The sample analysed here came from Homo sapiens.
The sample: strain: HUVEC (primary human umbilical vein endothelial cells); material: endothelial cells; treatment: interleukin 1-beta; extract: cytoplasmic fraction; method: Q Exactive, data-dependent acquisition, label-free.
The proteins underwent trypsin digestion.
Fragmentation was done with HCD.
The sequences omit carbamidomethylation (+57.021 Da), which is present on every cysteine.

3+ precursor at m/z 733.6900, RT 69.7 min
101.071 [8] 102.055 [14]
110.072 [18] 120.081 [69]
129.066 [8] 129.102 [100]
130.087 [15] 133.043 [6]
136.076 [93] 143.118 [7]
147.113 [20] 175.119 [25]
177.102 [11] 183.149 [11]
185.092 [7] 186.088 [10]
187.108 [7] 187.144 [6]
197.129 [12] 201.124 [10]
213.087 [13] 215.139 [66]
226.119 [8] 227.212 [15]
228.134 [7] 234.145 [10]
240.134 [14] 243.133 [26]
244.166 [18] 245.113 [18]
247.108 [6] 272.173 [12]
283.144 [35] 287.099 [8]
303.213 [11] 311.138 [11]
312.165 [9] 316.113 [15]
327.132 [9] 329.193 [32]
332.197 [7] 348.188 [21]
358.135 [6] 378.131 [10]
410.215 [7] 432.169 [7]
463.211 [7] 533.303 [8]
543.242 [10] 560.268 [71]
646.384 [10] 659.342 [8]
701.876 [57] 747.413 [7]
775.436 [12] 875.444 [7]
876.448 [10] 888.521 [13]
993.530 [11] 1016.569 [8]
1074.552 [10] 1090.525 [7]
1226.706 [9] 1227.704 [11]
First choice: LEYGDNAEKYKDLVPDNSK with an M+1 precursor
Estimated confidence: tentative
Competing matches: LEYGDN[+0.9840]AEKYKDLVPDNSK, tentative
Deamidation and a 13C precursor both add about 1 Da.
Interpreted peaks for the first candidate:
- 129.102: y1-H2O
- 136.076: Y immonium
- 560.268: y5
- 215.139: a2
- 243.133: b2
- 348.188: y3
- 147.113: y1
- 130.087: y1-NH3
- 102.055: E immonium
- 234.145: y2
- 543.242: y5-NH3
- 327.132: internal PDN
- 287.099: internal GDN
- 659.342: y6
- 358.135: internal GDNA
Likely co-fragmented peptide: FYAGQM[+15.9949]KEPIQLEITEKR (3+, m/z 733.05): y1 175.119, y2 303.213, b2 311.138, y4 533.303, y5 646.384, y6 775.436, y7 888.521, y8 1016.569, y10 1226.706